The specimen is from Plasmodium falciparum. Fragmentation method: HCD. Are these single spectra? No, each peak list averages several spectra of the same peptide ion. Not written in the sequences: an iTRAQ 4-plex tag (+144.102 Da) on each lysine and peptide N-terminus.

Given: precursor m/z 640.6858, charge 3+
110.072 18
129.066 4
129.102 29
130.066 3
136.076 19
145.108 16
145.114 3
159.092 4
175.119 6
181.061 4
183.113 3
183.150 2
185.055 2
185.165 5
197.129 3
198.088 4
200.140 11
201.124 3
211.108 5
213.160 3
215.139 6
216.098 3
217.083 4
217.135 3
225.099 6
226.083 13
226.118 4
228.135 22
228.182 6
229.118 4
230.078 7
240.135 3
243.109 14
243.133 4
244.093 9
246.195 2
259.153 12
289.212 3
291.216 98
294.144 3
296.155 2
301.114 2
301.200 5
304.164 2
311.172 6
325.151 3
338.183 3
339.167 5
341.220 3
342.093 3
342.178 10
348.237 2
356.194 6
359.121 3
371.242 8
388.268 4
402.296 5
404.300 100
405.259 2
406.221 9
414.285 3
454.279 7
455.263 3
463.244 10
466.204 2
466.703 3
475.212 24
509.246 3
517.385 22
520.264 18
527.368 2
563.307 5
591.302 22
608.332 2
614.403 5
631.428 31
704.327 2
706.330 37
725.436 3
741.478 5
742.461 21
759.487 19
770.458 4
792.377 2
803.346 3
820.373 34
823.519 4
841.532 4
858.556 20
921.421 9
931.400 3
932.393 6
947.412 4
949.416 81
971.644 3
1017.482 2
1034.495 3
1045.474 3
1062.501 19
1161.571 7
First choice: NFGGADNEIVQNILK (confidence 99%)
Monoisotopic mass: 1919.0356 Da
Bonds covered: 14 of 14
Identified fragments: GA internal (129.066), intact tag (145.108), IV-CO internal (185.165), VQ-CO internal (200.140), IV internal (213.160), EI-CO internal (215.139), NE-CO internal (216.098), NE-H2O internal (226.083), VQ internal (228.135), DN internal (230.078), QN internal (243.109), EI internal (243.133), NE internal (244.093), b1 (259.153), y1 (291.216), ADN internal (301.114), IVQ internal (341.220), VQN internal (342.178), QNI internal (356.194), DNE internal (359.121), y2 (404.300), b2 (406.221), IVQN internal (455.263), b3 (463.244), y3 (517.385), b4 (520.264), a5 (563.307), b5 (591.302), y4-NH3 (614.403), y4 (631.428), b6 (706.330), y5-NH3 (742.461), y5 (759.487), a7 (792.377), b7-NH3 (803.346), b7 (820.373), y6-NH3 (841.532), y6 (858.556), a8 (921.421), b8-H2O (931.400), b8-NH3 (932.393), b8 (949.416), y7 (971.644), a9 (1034.495), b9-NH3 (1045.474), b9 (1062.501), b10 (1161.571)